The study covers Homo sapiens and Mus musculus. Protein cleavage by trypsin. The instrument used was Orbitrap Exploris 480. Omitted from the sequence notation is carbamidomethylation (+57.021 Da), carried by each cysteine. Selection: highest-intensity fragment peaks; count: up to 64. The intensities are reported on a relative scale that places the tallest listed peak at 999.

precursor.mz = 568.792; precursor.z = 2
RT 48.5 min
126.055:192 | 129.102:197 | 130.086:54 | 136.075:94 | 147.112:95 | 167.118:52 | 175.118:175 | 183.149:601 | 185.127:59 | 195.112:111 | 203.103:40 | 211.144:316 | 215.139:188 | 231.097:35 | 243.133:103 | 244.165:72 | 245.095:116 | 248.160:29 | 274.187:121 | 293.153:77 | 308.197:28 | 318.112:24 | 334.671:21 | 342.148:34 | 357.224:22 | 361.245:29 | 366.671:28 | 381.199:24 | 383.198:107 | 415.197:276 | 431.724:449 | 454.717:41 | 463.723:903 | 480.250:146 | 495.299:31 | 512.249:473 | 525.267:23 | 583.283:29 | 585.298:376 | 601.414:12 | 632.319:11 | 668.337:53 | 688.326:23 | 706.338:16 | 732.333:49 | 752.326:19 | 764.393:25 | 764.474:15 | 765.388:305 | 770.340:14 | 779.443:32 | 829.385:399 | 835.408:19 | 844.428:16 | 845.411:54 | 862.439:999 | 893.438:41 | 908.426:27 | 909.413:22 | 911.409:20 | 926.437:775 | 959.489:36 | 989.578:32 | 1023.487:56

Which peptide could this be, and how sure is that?
#1 LPPPM(ox)PPSER: 0.99

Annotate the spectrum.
[(862.44, "y8-CH4SO"), (463.72, "y8++"), (926.44, "y8"), (183.15, "a2"), (512.25, "y9++"), (431.72, "y8-CH4SO++"), (829.39, "y7"), (585.30, "y5"), (211.14, "b2"), (765.39, "y7-CH4SO"), (415.20, "y7++"), (175.12, "y1"), (480.25, "y9-CH4SO++"), (245.10, "int(PM(ox))"), (195.11, "int(PP)"), (383.20, "y7-CH4SO++"), (293.15, "y5++"), (1023.49, "y9"), (668.34, "y6-CH4SO"), (167.12, "int(PP-CO)"), (732.33, "y6"), (454.72, "y8-H2O++"), (959.49, "y9-CH4SO"), (342.15, "int(PPM(ox))"), (366.67, "y6++"), (308.20, "b3"), (908.43, "y8-H2O"), (909.41, "y8-NH3"), (334.67, "y6-CH4SO++")]

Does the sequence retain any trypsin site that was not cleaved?
None.

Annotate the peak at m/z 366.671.
The peak at m/z 366.671 is assigned to y6++, which represents the last 6 residues (MPPSER), charge 2+.

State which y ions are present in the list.
y1, y5, y6, y7, y8 and y9.

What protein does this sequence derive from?
Calcium homeostasis endoplasmic reticulum protein (CHERP, Q8IWX8, Homo sapiens), residues 676 to 685 (not unique: other genes encoding it, 1).